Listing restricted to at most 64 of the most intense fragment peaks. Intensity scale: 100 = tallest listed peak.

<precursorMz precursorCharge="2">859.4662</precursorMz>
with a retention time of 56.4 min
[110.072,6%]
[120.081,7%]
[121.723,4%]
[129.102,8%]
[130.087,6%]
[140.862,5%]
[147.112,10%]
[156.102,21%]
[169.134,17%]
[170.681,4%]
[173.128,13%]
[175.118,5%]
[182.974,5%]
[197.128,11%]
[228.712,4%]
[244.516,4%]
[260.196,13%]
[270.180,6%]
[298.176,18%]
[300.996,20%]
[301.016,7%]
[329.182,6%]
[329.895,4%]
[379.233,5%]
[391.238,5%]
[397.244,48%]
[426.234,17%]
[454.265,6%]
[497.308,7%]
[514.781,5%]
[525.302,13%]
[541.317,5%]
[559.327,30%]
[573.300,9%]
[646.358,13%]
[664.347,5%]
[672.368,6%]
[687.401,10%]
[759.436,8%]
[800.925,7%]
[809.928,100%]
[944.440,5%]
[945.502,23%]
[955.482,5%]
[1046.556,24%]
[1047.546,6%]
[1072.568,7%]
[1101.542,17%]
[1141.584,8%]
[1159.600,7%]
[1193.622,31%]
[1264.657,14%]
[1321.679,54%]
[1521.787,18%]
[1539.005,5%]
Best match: VPK[+72.0211]GAFTGEISPAMLK
Confidence in the match: fairly confident
Mods: lactylation on K3
Molecular formula: C78H128N18O23S
Explained intensity: 78%
Bond coverage: 13 of 15
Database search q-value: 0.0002
Observed mass: 1716.918 Da
Residues the ladder does not order: G8-E9, P12-A13
Marked peaks: 147.112 [y_1 +K]; 260.196 [y_2 +L]; 391.238 [y_3 +M]; 559.327 [y_5 +PA]; 646.358 [y_6 +S]; 759.436 [y_7 +I]; 945.502 [y_9 +GE]; 1046.556 [y_10 +T]; 1193.622 [y_11 +F]; 1264.657 [y_12 +A]; 1321.679 [y_13 +G]; 1521.787 [y_14 +K[+72.0211]]; 809.928 [y_15++ +P]; 197.128 [b_2 +VP]; 397.244 [b_3 +K[+72.0211]]; 454.265 [b_4 +G]; 525.302 [b_5 +A]; 672.368 [b_6 +F]; 1072.568 [b_10]; 1159.600 [b_11 +S]; 664.347 [b_13++ +PA]; 129.102 [y_1-H2O]; 130.087 [y_1-NH3]; 800.925 [y_15-H2O++]; 379.233 [b_3-H2O]; 1141.584 [b_11-H2O]; 169.134 [a_2]; 497.308 [a_5]; 270.180 [internal PK[+72.0211]-CO]; 298.176 [internal PK[+72.0211]]; 329.182 [internal K[+72.0211]GA]; 426.234 [internal PK[+72.0211]GA]; 573.300 [internal PK[+72.0211]GAF]; 120.081 [F immonium]

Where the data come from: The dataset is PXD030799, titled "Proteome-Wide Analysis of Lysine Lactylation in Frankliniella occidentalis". Taxonomy: Frankliniella sp. BIOUG14947-G11. Survey of lysine lactylation across the proteome of the western flower thrips, a vector of plant viruses. Whole thrips proteins were digested and lactylated peptides were enriched with an anti-lactyllysine antibody; there are no experimental groups. Whole thrips ground in liquid nitrogen, urea lysis, TCA precipitation, trypsin digestion, anti-L-lactyllysine antibody immunoaffinity enrichment; nanoLC reversed-phase C18, 60 min gradient, Orbitrap data-dependent MS/MS (HCD). Recorded for this sample: material: whole insect; extract: anti-lactyllysine immunoaffinity enrichment. Peptides were generated by digestion with trypsin. Acquisition details: instrument Q Exactive HF, fragmentation HCD.